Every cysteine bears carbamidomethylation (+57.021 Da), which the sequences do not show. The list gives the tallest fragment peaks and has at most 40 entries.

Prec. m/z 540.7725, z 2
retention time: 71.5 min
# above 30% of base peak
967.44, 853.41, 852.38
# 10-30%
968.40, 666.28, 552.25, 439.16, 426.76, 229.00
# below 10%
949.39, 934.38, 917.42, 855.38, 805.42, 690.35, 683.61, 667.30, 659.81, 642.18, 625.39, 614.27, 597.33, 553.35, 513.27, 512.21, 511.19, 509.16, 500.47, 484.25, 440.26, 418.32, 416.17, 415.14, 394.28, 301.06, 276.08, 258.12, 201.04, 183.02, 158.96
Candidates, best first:
#1 IDWNLYEK (very high, 99%)
Theoretical neutral mass: 1079.5288 Da; Share of listed intensity explained: 86%; Bonds covered: 7 of 7; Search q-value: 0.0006; Taxon: Mesomycoplasma hyopneumoniae; Precursor neutral mass: 1079.530 Da; Order not shown by the fragments: none
Peak assignments: 852.38 is y6 | 853.41 is y6 M+1 | 967.44 is y7 | 666.28 is y5 | 439.16 is y3 | 229.00 is b2 | 968.40 is y7 M+1 | 426.76 is y6 2+ | 552.25 is y4 | 201.04 is a2 | 642.18 is b5 | 667.30 is y5 M+1 | 512.21 is b4-NH3 | 553.35 is y4 M+1 | 276.08 is y2 | 511.19 is b4-H2O | 949.39 is y7-H2O | 934.38 is b7 | 415.14 is b3 | 625.39 is b5-NH3 | 917.42 is b7-NH3 | 158.96 is imm. W | 805.42 is b6 | 484.25 is y7 2+ | 440.26 is y3 M+1 | 258.12 is y2-H2O | 614.27 is a5

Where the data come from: The study covers Mesomycoplasma hyopneumoniae 232 and Mycoplasma feriruminatoris. Sample conditions: strain: 232; material: cells; medium: Hayflick medium without glucose with 0.5% sodium pyruvate; time: 48 h growth. The proteins underwent trypsin digestion. MS/MS on LTQ Orbitrap Velos, fragmentation by CID. Fragment m/z values are accurate only to about 0.5.